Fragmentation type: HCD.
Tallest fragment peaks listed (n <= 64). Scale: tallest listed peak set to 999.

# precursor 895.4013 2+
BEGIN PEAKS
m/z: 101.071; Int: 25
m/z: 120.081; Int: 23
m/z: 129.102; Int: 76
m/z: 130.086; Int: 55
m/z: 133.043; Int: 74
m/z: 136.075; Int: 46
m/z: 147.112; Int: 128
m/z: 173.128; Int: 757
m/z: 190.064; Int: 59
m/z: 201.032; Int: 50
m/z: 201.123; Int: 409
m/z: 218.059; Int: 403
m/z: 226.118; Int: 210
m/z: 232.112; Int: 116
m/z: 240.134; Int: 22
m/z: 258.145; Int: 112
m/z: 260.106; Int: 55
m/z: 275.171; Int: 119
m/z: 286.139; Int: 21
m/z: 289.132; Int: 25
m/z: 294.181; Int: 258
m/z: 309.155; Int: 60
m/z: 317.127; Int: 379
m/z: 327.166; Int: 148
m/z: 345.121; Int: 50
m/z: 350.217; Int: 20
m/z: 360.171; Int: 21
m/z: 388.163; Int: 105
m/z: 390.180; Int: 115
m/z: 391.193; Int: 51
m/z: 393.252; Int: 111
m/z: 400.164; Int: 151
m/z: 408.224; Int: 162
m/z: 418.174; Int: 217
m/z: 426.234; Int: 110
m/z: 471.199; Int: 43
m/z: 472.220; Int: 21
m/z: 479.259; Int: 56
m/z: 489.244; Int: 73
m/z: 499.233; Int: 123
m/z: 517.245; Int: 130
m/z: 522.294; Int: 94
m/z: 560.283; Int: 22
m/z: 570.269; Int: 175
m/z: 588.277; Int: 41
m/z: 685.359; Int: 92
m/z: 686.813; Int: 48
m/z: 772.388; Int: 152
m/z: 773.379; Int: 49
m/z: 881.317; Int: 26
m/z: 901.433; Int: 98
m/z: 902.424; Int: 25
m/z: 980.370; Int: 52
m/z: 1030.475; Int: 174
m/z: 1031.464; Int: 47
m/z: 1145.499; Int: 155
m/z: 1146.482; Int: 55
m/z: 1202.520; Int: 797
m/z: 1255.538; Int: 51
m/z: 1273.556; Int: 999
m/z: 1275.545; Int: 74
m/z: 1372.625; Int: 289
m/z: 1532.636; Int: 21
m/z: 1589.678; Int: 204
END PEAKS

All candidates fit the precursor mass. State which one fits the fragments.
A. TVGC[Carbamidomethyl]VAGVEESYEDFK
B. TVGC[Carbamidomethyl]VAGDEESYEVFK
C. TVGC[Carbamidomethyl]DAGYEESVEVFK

Candidate B: TVGC[Carbamidomethyl]VAGDEESYEVFK. Matches among the b and y ions: 14 for A, 19 for B and 11 for C.

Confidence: secure, 99%
What each peak is: {"120.08": "imm(F)", "129.10": "y1-H2O+", "130.09": "y1-NH3+", "133.04": "imm(C(cam))", "136.08": "imm(Y)", "147.11": "y1+", "173.13": "a2+", "190.06": "internal GC[Carbamidomethyl]-CO", "201.12": "b2+", "218.06": "internal GC[Carbamidomethyl]", "232.11": "internal C[Carbamidomethyl]V-CO", "240.13": "b3-H2O+", "258.15": "b3+", "260.11": "internal C[Carbamidomethyl]V", "294.18": "y2+", "317.13": "internal VGC[Carbamidomethyl]", "388.16": "internal GC[Carbamidomethyl]VA", "390.18": "a4+", "393.25": "y3+", "400.16": "b4-H2O+", "418.17": "b4+", "499.23": "b5-H2O+", "517.25": "b5+", "522.29": "y4+", "560.28": "a6+", "570.27": "b6-H2O+", "588.28": "b6+", "685.36": "y5+", "686.81": "y12++", "772.39": "y6+", "901.43": "y7+", "1030.48": "y8+", "1145.50": "y9+", "1202.52": "y10+", "1255.54": "y11-H2O+", "1273.56": "y11+", "1372.63": "y12+", "1589.68": "y14+"}